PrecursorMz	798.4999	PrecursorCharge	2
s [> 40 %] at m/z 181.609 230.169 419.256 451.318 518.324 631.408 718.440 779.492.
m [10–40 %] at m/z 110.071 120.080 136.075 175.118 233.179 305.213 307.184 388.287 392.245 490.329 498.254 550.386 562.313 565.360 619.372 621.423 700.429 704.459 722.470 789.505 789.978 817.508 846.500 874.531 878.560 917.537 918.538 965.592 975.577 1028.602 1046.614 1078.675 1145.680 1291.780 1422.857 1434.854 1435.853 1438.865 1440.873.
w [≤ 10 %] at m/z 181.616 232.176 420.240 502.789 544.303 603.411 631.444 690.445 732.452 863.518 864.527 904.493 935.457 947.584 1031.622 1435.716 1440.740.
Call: [TMTpro]-NVLSVGTAVK[TMTpro] (99%)
Mods: a TMTpro tag on the N-terminus and a TMTpro tag on K10
Molecular formula: C59[13C]14H128N14[15N]4O20
Explained intensity: 53%
Cleavages seen: 9 of 9
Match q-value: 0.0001
Protein match: Protein NPAT (NPAT, Q14207)
Taxon: Homo sapiens
Precursor neutral mass: 1594.985 Da
Order not fixed by the main ion series: none
Ion assignments: intact tag (305.213), b1 (419.256), y1 (451.318), a2 (490.329), b2 (518.324), y2 (550.386), a3 (603.411), y3 (621.423), b3 (631.408), a4 (690.445), b4-H2O (700.429), y4-H2O (704.459), b4 (718.440), y4 (722.470), y5 (779.492), b5 (817.508), b6 (874.531), y6 (878.560), y7-H2O (947.584), y7 (965.592), b7 (975.577), b8-H2O (1028.602), b8 (1046.614), y8 (1078.675), b9 (1145.680)

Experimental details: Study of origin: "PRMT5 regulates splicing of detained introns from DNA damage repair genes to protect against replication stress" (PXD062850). In terms of species, the sample is from Homo sapiens. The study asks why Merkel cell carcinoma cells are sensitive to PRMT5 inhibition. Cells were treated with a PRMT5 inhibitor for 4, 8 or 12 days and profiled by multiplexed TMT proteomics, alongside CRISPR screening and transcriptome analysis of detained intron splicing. Experimental condition: material: Merkel cell carcinoma cells. Proteins were proteolysed with trypsin. MS2 spectra: HCD, acquired on Orbitrap Eclipse.